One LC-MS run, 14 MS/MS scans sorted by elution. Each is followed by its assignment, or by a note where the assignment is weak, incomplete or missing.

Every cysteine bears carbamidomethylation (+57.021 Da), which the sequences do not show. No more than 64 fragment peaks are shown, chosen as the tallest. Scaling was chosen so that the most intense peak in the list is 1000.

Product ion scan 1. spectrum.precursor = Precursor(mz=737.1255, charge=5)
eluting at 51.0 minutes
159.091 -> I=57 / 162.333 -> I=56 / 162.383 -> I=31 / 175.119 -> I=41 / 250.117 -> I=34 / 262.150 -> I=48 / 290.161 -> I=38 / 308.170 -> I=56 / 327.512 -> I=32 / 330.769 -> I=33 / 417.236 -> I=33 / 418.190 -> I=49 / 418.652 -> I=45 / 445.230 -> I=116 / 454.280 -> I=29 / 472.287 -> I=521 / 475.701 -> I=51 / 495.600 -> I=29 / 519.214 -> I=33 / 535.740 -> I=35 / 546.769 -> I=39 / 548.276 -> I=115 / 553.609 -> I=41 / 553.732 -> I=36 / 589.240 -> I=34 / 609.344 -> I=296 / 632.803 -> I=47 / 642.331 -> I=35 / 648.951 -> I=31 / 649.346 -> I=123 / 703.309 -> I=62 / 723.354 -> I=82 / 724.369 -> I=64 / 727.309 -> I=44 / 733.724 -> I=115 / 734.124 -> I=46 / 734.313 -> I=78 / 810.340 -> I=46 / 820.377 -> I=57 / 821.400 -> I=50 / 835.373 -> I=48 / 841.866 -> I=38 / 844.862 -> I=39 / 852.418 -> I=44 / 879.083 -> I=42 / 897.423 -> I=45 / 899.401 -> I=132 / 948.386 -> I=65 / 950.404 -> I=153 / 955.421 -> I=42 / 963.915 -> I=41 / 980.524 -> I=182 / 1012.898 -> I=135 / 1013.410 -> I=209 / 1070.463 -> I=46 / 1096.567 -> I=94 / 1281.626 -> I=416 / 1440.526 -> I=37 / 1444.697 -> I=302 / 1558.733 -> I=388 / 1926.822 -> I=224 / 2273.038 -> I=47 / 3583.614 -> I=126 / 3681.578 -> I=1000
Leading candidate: IGHHSTSDDSS[+79.9663]AYRSVDEVNYWDKQDHPISR
Match probability: 60%
Lower-ranked matches: IGHHSTSDDS[+79.9663]SAYRSVDEVNYWDKQDHPISR 20%; IGHHSTSDDSSAYRS[+79.9663]VDEVNYWDKQDHPISR 15%
Fragment assignments under the best match: y1 +R at 175.119 | y2 +S at 262.150 | y4 +PI at 472.287 | y5 +H at 609.344 | y6 +D at 724.369 | y7 +Q at 852.418 | y8 +K at 980.524 | y8+++ at 327.512 | y9++ +D at 548.276 | y10 +W at 1281.626 | y11 +Y at 1444.697 | y12 +N at 1558.733 | b3 +IGH at 308.170 | b4 +H at 445.230 | b8 at 835.373 | b8++ at 418.190 | b9 +D at 950.404 | b9++ at 475.701 | b10++ +S at 519.214 | b17++ at 948.386 | b18++ +E at 1012.898 | y4-H2O at 454.280 | y10-NH3++ at 632.803 | b3-H2O at 290.161 | b11-H3PO4++ at 553.732 | b12-H3PO4++ at 589.240 | b16-H3PO4++ at 841.866 | b17-H3PO4++ at 899.401 | b18-H3PO4 at 1926.822 | b18-H3PO4++ at 963.915 | b20-H3PO4++ at 1070.463 | a4 at 417.236 | parent-NH3^5 at 733.724 | parent at 3681.578 | immonium W at 159.091

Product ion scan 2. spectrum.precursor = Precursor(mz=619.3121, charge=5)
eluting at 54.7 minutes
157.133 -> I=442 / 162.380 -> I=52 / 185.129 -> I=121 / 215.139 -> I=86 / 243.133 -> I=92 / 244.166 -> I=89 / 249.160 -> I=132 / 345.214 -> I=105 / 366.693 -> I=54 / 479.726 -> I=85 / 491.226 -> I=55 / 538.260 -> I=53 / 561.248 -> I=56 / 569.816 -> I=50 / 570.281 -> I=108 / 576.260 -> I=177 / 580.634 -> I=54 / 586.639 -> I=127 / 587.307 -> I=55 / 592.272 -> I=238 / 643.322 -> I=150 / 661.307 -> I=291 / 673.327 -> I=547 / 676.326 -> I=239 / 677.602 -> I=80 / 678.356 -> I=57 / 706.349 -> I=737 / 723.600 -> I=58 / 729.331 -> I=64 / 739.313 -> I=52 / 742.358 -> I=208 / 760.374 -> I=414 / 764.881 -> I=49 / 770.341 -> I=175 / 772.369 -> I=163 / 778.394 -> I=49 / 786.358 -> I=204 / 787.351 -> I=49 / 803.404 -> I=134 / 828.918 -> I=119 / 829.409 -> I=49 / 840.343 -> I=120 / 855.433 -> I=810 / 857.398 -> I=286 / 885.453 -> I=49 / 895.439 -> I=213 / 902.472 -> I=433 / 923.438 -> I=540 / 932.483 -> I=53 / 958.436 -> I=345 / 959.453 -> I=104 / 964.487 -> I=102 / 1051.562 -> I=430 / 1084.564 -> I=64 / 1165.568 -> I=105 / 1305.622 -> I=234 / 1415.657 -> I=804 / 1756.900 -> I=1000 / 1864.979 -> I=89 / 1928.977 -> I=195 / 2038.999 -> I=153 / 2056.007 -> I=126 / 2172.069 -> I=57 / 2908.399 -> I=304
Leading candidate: ALSDHHVYLEGTLLKPNM[+15.9949]VTAGHSCPTK
Match probability: 99%
Lower-ranked matches: none close
Fragment assignments: y3 +PTK at 345.214 | y5 +SC at 592.272 | y6 +H at 729.331 | y7 +G at 786.358 | y8 +A at 857.398 | y9 +T at 958.436 | y9++ at 479.726 | y13 at 1415.657 | y14++ +K at 772.369 | y15++ +L at 828.918 | y16++ +L at 885.453 | y18++ +GT at 964.487 | y18+++ at 643.322 | y21+++ +YLE at 778.394 | y26 at 2908.399 | b2 +AL at 185.129 | b6 at 661.307 | b7 +V at 760.374 | b8 +Y at 923.438 | b10 +LE at 1165.568 | y19-H2O at 2038.999 | b7-H2O at 742.358 | b12-H2O at 1305.622 | a2 at 157.133 | a3 at 244.166 | a8 at 895.439 | internal TL at 215.139 | internal LE at 243.133

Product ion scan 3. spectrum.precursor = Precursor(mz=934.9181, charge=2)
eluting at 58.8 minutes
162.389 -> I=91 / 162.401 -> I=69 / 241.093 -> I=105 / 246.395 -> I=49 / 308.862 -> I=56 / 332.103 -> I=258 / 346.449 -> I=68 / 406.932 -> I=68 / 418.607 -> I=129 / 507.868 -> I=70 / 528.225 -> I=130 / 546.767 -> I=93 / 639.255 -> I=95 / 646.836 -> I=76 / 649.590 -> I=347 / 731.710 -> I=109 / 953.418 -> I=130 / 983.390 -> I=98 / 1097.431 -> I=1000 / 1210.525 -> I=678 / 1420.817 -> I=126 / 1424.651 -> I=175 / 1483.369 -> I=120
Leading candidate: NGCITIIGGGDTATCCAK
Match probability: 90%
Lower-ranked matches: none close
Fragment assignments: y5 at 639.255 | y9 at 983.390 | y11 +GG at 1097.431 | y12 +I at 1210.525 | y14 +TI at 1424.651 | b3 +NGC at 332.103 | b5-H2O at 528.225

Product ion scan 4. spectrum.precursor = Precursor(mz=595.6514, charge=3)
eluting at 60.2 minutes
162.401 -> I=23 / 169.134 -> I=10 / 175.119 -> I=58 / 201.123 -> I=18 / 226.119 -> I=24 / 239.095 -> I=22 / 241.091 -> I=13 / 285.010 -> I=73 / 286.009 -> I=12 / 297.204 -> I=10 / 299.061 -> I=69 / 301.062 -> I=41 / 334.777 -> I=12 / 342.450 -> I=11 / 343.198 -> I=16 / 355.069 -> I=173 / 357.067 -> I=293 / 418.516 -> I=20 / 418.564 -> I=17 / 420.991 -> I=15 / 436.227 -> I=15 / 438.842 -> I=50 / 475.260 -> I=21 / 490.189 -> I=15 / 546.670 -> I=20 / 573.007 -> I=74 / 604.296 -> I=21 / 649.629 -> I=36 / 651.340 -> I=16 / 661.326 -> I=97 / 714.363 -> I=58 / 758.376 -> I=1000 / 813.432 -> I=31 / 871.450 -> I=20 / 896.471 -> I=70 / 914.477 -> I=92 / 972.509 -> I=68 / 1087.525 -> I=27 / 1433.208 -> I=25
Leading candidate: DKVELEVTIPGEGKDR
Match probability: 99%
Lower-ranked matches: none close
Fragment assignments: y1 +R at 175.119 | y4 +GKD at 475.260 | y5 +E at 604.296 | y6 +G at 661.326 | y7 +P at 758.376 | y8 +I at 871.450 | y8++ at 436.227 | y9 +T at 972.509 | b3 +DKV at 343.198 | b6 +ELE at 714.363 | b7 +V at 813.432 | b8 +T at 914.477 | b2-H2O at 226.119 | b8-H2O at 896.471 | internal VT at 201.123

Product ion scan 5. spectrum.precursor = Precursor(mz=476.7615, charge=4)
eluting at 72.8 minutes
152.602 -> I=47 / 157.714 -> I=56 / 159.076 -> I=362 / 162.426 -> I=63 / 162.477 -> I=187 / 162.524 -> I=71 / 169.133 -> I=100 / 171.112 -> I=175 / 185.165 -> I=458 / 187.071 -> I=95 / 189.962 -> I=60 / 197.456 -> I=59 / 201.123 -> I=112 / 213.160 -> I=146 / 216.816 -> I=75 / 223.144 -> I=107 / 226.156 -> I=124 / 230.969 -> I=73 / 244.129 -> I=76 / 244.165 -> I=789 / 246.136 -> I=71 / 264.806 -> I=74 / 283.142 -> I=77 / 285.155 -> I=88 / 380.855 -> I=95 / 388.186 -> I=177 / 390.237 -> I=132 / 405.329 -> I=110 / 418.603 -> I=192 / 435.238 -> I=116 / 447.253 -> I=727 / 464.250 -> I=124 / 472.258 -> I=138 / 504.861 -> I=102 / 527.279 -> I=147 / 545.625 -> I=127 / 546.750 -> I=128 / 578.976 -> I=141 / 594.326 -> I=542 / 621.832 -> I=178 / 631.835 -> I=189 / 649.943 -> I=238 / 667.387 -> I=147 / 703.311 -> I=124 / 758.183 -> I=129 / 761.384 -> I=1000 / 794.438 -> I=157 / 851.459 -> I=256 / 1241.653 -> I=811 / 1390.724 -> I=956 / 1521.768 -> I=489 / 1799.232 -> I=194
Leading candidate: AVVLMSHLGRPDGVPMPK
Match probability: 90%
Lower-ranked matches: none close
Fragment assignments: y2 +PK at 244.165 | y4 +PM at 472.258 | y10++ at 527.279 | y12+++ +HL at 435.238 | y13 +S at 1390.724 | y13+++ at 464.250 | y14 +M at 1521.768 | y14++ at 761.384 | y15+++ +L at 545.625 | b2 +AV at 171.112 | y2-H2O at 226.156

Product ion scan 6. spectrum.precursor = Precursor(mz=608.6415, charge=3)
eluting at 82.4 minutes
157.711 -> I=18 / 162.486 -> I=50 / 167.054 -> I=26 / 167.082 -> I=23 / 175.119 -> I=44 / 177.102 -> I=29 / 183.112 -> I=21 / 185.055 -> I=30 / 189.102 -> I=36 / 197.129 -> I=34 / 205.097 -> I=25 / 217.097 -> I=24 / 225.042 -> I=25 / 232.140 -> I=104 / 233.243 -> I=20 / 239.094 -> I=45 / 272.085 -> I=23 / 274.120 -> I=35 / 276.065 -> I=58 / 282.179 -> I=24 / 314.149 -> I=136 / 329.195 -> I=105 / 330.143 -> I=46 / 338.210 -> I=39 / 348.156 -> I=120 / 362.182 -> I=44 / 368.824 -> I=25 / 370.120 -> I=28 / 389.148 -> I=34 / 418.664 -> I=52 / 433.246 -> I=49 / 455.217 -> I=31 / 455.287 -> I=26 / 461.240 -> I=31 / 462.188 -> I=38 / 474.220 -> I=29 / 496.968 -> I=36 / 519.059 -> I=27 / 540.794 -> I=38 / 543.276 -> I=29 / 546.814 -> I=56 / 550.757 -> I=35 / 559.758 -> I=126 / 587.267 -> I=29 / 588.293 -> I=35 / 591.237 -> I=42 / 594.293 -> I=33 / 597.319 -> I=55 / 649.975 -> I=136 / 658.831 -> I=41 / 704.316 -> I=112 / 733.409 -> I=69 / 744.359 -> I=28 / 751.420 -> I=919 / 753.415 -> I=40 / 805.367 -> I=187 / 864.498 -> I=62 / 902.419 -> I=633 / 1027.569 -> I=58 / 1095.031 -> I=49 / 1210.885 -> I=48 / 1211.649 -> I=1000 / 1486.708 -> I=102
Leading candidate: [-17.0265]-QLICDPSYIPDRVHK
Match probability: 90%
Lower-ranked matches: none close
Fragment assignments: y6 at 751.420 | y7 +I at 864.498 | y8 +Y at 1027.569 | y10 +PS at 1211.649 | y12 +CD at 1486.708 | b3 +[-17.0265]-QLI at 338.210 | y6-H2O at 733.409 | y10-H2O++ at 597.319 | a2 at 197.129 | internal IC at 274.120 | internal CD at 276.065 | internal PSY-H2O at 330.143 | internal PSY at 348.156 | internal ICD at 389.148 | internal PSYI at 461.240

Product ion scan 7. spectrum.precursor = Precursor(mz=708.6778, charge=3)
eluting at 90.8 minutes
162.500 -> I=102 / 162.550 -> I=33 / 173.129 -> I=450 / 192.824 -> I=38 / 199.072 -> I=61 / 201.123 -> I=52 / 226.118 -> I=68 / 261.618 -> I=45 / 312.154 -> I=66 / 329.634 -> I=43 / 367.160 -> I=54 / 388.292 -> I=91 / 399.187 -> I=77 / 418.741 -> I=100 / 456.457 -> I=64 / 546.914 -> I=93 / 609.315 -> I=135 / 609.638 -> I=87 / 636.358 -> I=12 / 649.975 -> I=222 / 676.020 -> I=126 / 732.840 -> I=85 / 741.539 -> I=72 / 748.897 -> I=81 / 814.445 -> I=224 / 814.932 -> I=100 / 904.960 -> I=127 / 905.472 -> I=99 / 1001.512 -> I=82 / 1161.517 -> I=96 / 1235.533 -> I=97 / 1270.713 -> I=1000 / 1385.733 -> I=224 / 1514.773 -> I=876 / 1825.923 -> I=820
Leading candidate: SLS[+79.9663]ELEDLRAPSDGADKLK
Match probability: 80%
Lower-ranked matches: S[+79.9663]LSELEDLRAPSDGADKLK 10%
Fragment assignments under the best match: y3 +KLK at 388.292 | y10 at 1001.512 | y12 +LR at 1270.713 | y13 +D at 1385.733 | y14 +E at 1514.773 | y15++ +L at 814.445 | b2 +SL at 201.123 | y14-H2O++ at 748.897 | y17-H3PO4 at 1825.923 | b4-H3PO4 at 399.187 | a2 at 173.129 | parent-H3PO4+++ at 676.020

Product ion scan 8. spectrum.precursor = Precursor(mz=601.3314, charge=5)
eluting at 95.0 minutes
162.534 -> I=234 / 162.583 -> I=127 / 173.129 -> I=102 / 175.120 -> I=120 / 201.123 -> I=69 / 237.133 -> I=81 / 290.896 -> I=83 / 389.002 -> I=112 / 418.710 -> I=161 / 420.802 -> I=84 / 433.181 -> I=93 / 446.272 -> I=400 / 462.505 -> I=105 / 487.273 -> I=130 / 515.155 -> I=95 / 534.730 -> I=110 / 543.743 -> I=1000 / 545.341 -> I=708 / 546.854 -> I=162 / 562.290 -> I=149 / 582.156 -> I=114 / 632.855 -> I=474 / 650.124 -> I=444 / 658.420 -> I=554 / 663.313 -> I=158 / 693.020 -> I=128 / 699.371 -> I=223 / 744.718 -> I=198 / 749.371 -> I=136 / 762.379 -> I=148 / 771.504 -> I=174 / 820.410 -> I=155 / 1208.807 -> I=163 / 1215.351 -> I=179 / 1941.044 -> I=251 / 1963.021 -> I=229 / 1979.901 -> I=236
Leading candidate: AGTHILCIKDM[+15.9949]AGLLKPDSGHLLVSALR
Match probability: 90%
Lower-ranked matches: none close
Fragment assignments: y1 +R at 175.120 | y4 +SAL at 446.272 | y5 +V at 545.341 | y6 +L at 658.420 | y7 +L at 771.504 | y12++ at 632.855 | b14++ at 749.371 | b21+++ at 744.718

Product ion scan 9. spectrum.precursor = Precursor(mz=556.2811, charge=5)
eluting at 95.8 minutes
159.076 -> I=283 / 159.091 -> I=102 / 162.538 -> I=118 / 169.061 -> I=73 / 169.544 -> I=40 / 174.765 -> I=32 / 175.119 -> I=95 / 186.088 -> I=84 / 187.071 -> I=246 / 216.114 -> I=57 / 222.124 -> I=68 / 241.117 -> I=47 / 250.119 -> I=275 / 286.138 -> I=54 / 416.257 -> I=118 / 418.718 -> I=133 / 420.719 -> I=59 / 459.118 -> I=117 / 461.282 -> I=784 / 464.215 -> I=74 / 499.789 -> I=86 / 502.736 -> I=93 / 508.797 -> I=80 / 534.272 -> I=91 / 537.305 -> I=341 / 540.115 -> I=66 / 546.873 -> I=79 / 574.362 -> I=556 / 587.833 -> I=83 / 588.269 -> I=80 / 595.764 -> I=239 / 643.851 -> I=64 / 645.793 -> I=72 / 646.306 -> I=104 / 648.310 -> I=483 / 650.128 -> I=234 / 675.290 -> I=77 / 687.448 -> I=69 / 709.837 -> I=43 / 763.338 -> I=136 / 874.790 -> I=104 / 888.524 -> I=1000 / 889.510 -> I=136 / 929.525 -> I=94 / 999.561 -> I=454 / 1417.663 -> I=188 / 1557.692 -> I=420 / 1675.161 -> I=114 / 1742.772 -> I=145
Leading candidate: DAVTEVHWHDVAGWTGQGGSLLGTKR
Match probability: 99%
Lower-ranked matches: none close
Fragment assignments: y1 +R at 175.119 | y4 +GTK at 461.282 | y5 +L at 574.362 | y6 +L at 687.448 | y8++ +GS at 416.257 | y9 +G at 888.524 | y10++ +Q at 508.797 | y11++ +G at 537.305 | y12++ +T at 587.833 | b2 +DA at 187.071 | b3 +V at 286.138 | b10++ at 595.764 | b13 +VAG at 1417.663 | y10-NH3 at 999.561 | y10-H2O++ at 499.789 | b2-H2O at 169.061 | a2 at 159.076 | internal GQ at 186.088 | immonium W at 159.091

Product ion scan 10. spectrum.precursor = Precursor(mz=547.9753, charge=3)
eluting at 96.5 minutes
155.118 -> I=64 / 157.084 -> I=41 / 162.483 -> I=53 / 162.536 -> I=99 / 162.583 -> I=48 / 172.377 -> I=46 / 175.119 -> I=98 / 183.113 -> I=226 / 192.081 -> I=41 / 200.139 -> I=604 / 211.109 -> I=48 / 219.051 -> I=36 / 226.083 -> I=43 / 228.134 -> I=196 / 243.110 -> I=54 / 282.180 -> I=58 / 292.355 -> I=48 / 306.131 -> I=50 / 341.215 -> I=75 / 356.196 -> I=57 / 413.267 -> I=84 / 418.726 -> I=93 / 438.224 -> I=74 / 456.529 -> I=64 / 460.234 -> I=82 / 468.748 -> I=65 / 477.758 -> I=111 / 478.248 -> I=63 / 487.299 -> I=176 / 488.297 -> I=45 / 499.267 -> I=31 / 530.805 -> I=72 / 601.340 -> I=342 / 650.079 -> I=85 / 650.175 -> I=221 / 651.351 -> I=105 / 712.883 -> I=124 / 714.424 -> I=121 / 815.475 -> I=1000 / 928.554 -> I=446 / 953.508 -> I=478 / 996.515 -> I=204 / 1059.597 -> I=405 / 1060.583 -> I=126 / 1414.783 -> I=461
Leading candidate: NLINQMLTINPSKR
Match probability: 99%
Lower-ranked matches: none close
Fragment assignments: y1 +R at 175.119 | y4 +PSK at 487.299 | y5 +N at 601.340 | y6 +I at 714.424 | y7 +T at 815.475 | y8 +L at 928.554 | y9 +M at 1059.597 | y11++ +NQ at 651.351 | y12 +I at 1414.783 | b2 +NL at 228.134 | b3 +I at 341.215 | b2-NH3 at 211.109 | a2 at 200.139 | internal NQ at 243.110 | internal INQ at 356.196

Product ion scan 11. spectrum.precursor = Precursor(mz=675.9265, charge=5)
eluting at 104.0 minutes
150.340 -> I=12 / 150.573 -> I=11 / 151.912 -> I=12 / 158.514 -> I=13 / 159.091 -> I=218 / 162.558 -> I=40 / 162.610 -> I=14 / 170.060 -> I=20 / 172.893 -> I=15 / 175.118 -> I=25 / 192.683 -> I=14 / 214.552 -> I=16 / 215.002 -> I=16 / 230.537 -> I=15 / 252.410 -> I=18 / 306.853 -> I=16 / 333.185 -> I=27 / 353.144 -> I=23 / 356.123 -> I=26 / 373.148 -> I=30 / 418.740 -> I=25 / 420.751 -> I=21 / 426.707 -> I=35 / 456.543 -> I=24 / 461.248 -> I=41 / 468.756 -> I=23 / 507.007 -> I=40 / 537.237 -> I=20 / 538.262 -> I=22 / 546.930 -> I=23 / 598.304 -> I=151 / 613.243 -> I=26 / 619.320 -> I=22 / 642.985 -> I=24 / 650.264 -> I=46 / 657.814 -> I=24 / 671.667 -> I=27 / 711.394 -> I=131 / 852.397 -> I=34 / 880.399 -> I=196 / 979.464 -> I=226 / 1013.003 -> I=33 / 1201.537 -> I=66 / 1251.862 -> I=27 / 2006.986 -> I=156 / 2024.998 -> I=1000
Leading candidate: VDCHTGPIVWGEPGTNGQHAFYQLIHQGTR
Match probability: 90%
Lower-ranked matches: none close
Fragment assignments: y1 +R at 175.118 | y3 +GT at 333.185 | y4 +Q at 461.248 | y5 +H at 598.304 | y6 +I at 711.394 | y18 at 2024.998 | y18++ at 1013.003 | b5 at 613.243 | b8 +GPI at 880.399 | b9 +V at 979.464 | y18-H2O at 2006.986 | a8 at 852.397 | internal WGE at 373.148 | immonium W at 159.091

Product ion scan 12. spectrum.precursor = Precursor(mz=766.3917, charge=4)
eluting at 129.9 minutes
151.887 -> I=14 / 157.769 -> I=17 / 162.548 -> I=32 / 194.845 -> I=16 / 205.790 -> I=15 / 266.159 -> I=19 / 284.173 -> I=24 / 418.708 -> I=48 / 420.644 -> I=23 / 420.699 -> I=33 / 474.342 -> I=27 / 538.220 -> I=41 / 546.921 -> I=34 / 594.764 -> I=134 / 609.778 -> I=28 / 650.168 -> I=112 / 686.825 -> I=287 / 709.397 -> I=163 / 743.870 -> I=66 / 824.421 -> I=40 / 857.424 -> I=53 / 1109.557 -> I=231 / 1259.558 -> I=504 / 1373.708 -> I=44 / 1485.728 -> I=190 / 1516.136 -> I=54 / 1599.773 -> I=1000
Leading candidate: DRQTNHCYIAILNIIQGEVDPTQVHK
Match probability: 90%
Lower-ranked matches: none close
Fragment assignments: y2 +HK at 284.173 | y6 at 709.397 | y7 +D at 824.421 | y10 +GEV at 1109.557 | b8++ at 538.220 | b9++ +I at 594.764 | b10 +A at 1259.558 | b11++ +I at 686.825 | b12 +L at 1485.728 | b13 +N at 1599.773 | y2-H2O at 266.159

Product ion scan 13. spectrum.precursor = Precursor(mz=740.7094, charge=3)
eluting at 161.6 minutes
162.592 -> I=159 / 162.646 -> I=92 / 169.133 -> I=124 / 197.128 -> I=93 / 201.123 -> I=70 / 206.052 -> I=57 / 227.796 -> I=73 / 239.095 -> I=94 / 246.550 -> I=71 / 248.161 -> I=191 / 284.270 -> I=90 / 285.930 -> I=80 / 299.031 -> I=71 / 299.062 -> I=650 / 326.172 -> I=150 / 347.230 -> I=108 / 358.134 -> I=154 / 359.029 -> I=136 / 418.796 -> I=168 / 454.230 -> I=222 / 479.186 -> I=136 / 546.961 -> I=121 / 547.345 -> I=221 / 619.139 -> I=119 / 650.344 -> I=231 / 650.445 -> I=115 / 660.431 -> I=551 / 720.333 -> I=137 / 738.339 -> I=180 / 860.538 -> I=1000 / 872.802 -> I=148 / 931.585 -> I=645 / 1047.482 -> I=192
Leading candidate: NQDLS[+79.9663]PTPVEQASILSLVTK
Match probability: 60%
Lower-ranked matches: NQDLSPT[+79.9663]PVEQASILSLVTK 25%
Fragment assignments under the best match: y2 +TK at 248.161 | y3 +V at 347.230 | y5 +SL at 547.345 | y6 +L at 660.431 | y8 +SI at 860.538 | y9 +A at 931.585 | b3 +NQD at 358.134 | b7-H3PO4 at 738.339 | internal PV-CO at 169.133 | internal PV at 197.128 | internal SI at 201.123 | internal PVE at 326.172 | internal PVEQ at 454.230

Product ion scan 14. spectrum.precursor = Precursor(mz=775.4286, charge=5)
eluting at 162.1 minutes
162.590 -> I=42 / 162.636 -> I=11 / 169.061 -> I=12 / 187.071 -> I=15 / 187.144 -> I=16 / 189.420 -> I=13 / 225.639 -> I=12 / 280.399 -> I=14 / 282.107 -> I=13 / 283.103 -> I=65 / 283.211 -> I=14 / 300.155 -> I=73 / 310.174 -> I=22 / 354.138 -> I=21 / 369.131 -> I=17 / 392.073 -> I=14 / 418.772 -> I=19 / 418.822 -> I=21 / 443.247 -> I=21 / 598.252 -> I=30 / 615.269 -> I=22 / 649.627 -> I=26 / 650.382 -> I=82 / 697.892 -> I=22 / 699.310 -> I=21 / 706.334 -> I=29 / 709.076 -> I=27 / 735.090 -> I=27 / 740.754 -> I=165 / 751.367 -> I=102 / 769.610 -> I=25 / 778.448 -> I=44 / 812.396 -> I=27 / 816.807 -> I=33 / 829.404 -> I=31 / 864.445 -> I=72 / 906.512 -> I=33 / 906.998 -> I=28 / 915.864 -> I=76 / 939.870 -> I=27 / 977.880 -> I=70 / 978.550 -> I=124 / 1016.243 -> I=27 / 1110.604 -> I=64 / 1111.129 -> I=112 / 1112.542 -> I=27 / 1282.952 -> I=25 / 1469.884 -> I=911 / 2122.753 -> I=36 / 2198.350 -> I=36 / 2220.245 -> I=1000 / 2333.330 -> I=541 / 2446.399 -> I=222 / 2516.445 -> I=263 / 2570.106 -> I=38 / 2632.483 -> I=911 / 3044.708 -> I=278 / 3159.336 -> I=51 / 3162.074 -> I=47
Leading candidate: EGNASGVTLLDALDAILPPSRPTDKPLRLPLQDVYK
Match probability: 90%
Lower-ranked matches: none close
Fragment assignments: y2 +YK at 310.174 | y12 at 1469.884 | y19 at 2220.245 | y19+++ at 740.754 | y20 +L at 2333.330 | y20+++ at 778.448 | y21 +I at 2446.399 | y23 +DA at 2632.483 | y24+++ +L at 915.864 | y26+++ +DA at 977.880 | y27 +L at 3044.708 | b2 +EG at 187.071 | b7 at 615.269 | b9 +TL at 829.404 | b2-H2O at 169.061 | b3-H2O at 283.103 | b4-H2O at 354.138 | internal LDA at 300.155 | internal TLLD at 443.247

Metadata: Material from Carassius carassius was analysed. Brain tissue lysed, acetone-precipitated, reduced, alkylated and trypsin-digested; phosphopeptides enriched on TiO2; nano-LC C18 50 cm, 180 min gradient; Q Exactive data-dependent top-10 HCD, label-free quantitation. Recorded for this sample: material: brain; extract: phosphopeptides (TiO2 enrichment). Enzymatic digestion was performed using trypsin. The spectra were recorded on Q Exactive.